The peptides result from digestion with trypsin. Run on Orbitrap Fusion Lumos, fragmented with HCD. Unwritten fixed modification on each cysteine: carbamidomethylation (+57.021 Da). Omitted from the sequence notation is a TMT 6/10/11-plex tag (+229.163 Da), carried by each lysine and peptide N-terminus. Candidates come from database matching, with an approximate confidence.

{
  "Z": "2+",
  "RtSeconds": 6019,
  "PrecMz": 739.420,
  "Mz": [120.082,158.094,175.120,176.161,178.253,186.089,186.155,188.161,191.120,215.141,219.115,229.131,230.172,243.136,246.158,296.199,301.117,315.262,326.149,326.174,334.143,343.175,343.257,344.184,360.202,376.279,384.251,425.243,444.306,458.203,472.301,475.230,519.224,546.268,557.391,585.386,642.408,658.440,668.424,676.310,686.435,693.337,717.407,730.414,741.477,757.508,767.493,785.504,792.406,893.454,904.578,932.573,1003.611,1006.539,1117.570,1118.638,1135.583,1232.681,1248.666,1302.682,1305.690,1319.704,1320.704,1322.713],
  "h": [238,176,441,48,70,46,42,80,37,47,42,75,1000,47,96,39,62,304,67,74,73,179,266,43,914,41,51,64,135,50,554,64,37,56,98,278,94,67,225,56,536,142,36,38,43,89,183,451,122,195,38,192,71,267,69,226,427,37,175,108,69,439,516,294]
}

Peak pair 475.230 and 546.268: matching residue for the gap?
The peaks are 71.038 apart, matching alanine (A) with residue mass 71.037.

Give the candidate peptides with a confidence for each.
IELTVFADNAR (secure, 99%)

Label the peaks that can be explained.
{"F immonium": 120.082, "y1-NH3": 158.094, "y1": 175.120, "int. NA": 186.089, "int. FA-CO": 191.120, "int. LT": 215.141, "int. FA": 219.115, "y2-NH3": 229.131, "cleaved tag": 230.172, "int. EL": 243.136, "y2": 246.158, "int. ADN": 301.117, "a1": 315.262, "int. ELT-H2O": 326.174, "int. FAD": 334.143, "y3-NH3": 343.175, "b1": 343.257, "int. ELT": 344.184, "y3": 360.202, "a2": 444.306, "y4-NH3": 458.203, "b2": 472.301, "y4": 475.230, "y5": 546.268, "a3": 557.391, "b3": 585.386, "a4": 658.440, "b4-H2O": 668.424, "y6-NH3": 676.310, "b4": 686.435, "y6": 693.337, "precursor-H2O++": 730.414, "a5": 757.508, "b5-H2O": 767.493, "b5": 785.504, "y7": 792.406, "y8": 893.454, "a6": 904.578, "b6": 932.573, "b7": 1003.611, "y9": 1006.539, "y10-H2O": 1117.570, "b8": 1118.638, "y10": 1135.583, "b9": 1232.681}

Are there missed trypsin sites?
No.

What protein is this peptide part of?
GCN5-related N-acetyltransferase (Dhaf_1377, B8G2B5), residues 121 to 131.